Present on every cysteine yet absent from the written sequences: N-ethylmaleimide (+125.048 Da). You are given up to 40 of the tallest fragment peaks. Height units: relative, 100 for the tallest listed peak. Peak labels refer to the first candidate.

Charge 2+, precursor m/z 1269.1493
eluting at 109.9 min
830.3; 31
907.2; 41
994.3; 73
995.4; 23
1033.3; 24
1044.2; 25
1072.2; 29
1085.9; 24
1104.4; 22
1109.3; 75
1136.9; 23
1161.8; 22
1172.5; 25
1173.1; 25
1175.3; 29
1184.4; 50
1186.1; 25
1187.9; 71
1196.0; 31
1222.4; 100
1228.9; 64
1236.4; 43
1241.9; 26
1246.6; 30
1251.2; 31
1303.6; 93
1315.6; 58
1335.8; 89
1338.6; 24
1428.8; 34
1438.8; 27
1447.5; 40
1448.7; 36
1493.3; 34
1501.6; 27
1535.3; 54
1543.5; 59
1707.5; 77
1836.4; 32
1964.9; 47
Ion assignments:
907.2,y(9)
994.3,y(10)
1109.3,y(11)
1222.4,y(12)
1335.8,y(13)
1535.3,y(15)
1707.5,y(17)
1836.4,y(18)
1964.9,y(19)
830.3,b(7)
1315.6,b(12)
1428.8,b(13)
1543.5,b(14)
1072.2,b(10)-NH3
1184.4,b(11)-H2O
995.4,y(10) 13C
Match: AIQFIQEGDSIILDSGSTTTEIAK
Confidence in the match: highly likely, 90%
Theoretical neutral mass: 2536.2908 Da
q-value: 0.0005
Observed mass: 2536.284 Da
Residues the ladder does not order: A1-I5, G8-D9, S10-I11, G16-K24

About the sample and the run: The protease used was trypsin. Recorded with CID fragmentation (instrument: Orbitrap Fusion Lumos). Expect fragment mass errors of up to 0.5 m/z.